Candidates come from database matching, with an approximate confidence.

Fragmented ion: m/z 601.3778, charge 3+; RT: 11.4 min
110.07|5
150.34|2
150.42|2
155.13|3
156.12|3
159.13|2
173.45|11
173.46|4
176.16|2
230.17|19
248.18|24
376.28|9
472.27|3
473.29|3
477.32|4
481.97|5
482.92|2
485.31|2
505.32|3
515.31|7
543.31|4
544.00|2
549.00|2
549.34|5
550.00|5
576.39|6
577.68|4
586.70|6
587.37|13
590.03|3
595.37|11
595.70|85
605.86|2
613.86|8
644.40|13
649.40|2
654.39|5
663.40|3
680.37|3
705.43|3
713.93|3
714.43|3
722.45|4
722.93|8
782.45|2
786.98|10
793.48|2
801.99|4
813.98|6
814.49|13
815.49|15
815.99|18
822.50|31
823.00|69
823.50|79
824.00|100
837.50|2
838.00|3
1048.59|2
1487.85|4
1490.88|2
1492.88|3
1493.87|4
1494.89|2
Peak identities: 595.70 = prec-NH3(3+); 230.17 = cleaved tag; 815.49 = y5-H2O; 644.40 = y7(2+); 587.37 = y6-NH3(2+); 595.37 = prec-H2O(3+); 376.28 = y1; 613.86 = b6(2+); 515.31 = b2; 576.39 = y3; 481.97 = y8(3+); 654.39 = b7-H2O(2+); 549.34 = b5(2+); 477.32 = y2; 722.45 = y8(2+); 663.40 = b7(2+); 705.43 = y4; 714.43 = b8(2+) iso1; 713.93 = b8(2+); 485.31 = b4(2+)
Hits:
1. [+229.1629]-ERPK[+229.1629]QEVTK[+229.1629] [0.99]
Mods: a TMT 6/10/11-plex tag on the N-terminus, a TMT 6/10/11-plex tag on K4 and a TMT 6/10/11-plex tag on K9
Formula: C71[13C]12H143N18[15N]3O22
Monoisotopic mass: 1801.1030 Da
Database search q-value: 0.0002

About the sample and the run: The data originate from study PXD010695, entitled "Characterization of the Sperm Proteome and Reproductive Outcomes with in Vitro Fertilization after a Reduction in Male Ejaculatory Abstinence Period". The sample under study is from Homo sapiens. The study asks why semen from a short ejaculatory abstinence gives better sperm quality and IVF outcomes. Normal men gave a semen sample after 3–7 days of abstinence and a second one after 1–3 hours, and sperm proteomes and protein lysine modifications were compared between the two abstinence periods. The sample: material: sperm from semen; clinical group: normal. The digestion used trypsin. Data were collected with HCD fragmentation on Orbitrap Fusion.